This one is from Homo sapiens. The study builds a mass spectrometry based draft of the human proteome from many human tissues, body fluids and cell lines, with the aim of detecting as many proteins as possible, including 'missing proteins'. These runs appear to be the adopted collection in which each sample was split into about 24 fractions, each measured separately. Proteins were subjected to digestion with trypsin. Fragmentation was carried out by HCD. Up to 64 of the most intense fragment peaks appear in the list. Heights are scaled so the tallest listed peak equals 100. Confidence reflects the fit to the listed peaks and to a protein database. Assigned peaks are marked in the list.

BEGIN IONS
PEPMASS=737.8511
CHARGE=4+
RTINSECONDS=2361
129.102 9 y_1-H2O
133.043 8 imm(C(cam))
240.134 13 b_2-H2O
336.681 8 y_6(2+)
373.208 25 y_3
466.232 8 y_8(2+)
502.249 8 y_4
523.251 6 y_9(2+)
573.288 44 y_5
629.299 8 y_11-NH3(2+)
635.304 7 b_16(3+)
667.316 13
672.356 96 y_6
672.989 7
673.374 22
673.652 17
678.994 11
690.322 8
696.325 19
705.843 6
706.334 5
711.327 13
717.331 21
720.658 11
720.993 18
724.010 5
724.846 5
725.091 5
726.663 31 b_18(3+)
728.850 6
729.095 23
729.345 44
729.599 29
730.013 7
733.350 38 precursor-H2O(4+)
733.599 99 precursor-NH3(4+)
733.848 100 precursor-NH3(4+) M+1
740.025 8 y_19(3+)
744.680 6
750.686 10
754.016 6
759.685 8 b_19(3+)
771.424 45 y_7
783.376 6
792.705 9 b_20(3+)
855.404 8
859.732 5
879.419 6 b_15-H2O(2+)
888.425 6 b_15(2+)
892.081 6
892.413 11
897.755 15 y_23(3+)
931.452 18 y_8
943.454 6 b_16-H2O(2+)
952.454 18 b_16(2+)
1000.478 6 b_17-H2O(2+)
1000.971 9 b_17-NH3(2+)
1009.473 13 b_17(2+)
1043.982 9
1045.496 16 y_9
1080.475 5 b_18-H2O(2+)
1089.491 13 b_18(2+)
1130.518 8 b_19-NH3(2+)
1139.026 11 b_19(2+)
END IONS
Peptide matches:
1. EKQTDEIKDTRNESTQNC[+57.0215]VVAEPEK: 0.90
PTMs: carbamidomethylation on C18; Mass error: -2.6 ppm; Protein match: Alpha-S1-casein (CSN1S1, P47710)